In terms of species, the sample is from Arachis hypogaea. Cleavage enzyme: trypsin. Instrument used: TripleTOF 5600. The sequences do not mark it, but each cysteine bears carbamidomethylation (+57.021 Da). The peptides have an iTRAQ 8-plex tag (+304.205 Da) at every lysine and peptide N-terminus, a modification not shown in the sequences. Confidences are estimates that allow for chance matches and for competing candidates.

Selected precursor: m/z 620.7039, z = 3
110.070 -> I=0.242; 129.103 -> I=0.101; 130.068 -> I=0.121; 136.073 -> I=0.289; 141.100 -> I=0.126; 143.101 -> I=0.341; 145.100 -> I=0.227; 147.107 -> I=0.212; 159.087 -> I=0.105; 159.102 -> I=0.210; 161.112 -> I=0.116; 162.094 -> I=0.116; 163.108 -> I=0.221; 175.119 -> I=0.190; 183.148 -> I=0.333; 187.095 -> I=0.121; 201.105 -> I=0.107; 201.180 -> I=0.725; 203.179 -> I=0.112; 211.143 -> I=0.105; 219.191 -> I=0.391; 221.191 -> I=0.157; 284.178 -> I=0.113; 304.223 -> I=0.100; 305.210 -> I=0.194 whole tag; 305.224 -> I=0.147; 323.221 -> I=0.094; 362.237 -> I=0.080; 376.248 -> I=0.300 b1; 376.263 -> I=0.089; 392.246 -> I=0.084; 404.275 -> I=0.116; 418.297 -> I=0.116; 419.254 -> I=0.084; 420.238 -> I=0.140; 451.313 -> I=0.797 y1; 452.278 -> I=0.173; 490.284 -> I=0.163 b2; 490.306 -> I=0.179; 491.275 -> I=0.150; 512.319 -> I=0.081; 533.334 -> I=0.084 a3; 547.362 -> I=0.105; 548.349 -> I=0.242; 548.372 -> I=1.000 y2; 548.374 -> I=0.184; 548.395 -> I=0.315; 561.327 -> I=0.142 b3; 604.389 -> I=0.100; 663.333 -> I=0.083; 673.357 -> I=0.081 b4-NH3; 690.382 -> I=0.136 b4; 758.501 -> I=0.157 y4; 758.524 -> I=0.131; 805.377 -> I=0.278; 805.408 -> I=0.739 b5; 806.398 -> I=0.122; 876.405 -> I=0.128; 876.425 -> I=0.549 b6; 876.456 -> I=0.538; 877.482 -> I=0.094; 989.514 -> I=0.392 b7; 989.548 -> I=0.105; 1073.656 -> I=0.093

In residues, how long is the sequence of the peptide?
It contains 12 residues.

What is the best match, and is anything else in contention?
ANAEDALLPIPK 99%

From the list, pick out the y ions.
y1, y2 and y4.